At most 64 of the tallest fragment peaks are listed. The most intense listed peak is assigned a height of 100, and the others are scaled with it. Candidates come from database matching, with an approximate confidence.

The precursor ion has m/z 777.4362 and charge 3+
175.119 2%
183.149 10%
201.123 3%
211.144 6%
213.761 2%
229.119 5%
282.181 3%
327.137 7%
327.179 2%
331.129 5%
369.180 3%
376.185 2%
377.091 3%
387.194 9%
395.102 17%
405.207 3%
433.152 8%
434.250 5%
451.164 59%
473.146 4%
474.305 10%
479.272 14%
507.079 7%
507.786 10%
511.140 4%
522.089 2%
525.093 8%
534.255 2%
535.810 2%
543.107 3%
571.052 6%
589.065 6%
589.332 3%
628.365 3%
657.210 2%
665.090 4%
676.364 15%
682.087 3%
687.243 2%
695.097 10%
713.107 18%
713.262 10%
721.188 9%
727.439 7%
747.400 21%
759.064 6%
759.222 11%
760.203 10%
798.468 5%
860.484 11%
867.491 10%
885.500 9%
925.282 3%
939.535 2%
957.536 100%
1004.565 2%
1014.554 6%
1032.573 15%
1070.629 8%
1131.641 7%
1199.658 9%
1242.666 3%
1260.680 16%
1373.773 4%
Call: KLN[Deamidated]ASIVASFVELPLASDVSLR
Assignment confidence: 95%
Modifications: deamidation on N3 | Elemental formula: C105H176N26O33 | Error: -1.1 ppm | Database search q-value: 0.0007 | Protein's organism: Cricetulus griseus
Matched peaks:
175.119 2% <y1>
183.149 10% <internal LP-CO>
201.123 3% <internal SI>
211.144 6% <internal LP>
213.761 2% <?>
229.119 5% <internal LN[Deamidated]>
282.181 3% <internal PLA>
327.137 7% <?>
327.179 2% <?>
331.129 5% <?>
369.180 3% <?>
376.185 2% <internal FVE>
377.091 3% <?>
387.194 9% <?>
395.102 17% <?>
405.207 3% <?>
433.152 8% <?>
434.250 5% <b9-H2O^2>
451.164 59% <?>
473.146 4% <?>
474.305 10% <y4>
479.272 14% <y9^2>
507.079 7% <?>
507.786 10% <b10-H2O^2>
511.140 4% <?>
522.089 2% <?>
525.093 8% <?>
534.255 2% <?>
535.810 2% <y10^2>
543.107 3% <?>
571.052 6% <?>
589.065 6% <?>
589.332 3% <y5>
628.365 3% <b6>
657.210 2% <?>
665.090 4% <?>
676.364 15% <y6>
682.087 3% <?>
687.243 2% <?>
695.097 10% <?>
713.107 18% <?>
713.262 10% <?>
721.188 9% <?>
727.439 7% <b7>
747.400 21% <y7>
759.064 6% <?>
759.222 11% <?>
760.203 10% <?>
798.468 5% <b8>
860.484 11% <y8>
867.491 10% <b9-H2O>
885.500 9% <b9>
925.282 3% <?>
939.535 2% <y9-H2O>
957.536 100% <y9>
1004.565 2% <?>
1014.554 6% <b10-H2O>
1032.573 15% <b10>
1070.629 8% <y10>
1131.641 7% <b11>
1199.658 9% <y11>
1242.666 3% <b12-H2O>
1260.680 16% <b12>
1373.773 4% <b13>

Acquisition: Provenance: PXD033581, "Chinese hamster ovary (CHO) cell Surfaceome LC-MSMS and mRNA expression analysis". Organism(s): Cricetulus griseus. The sample was digested using trypsin. The instrument used was Q Exactive HF-X.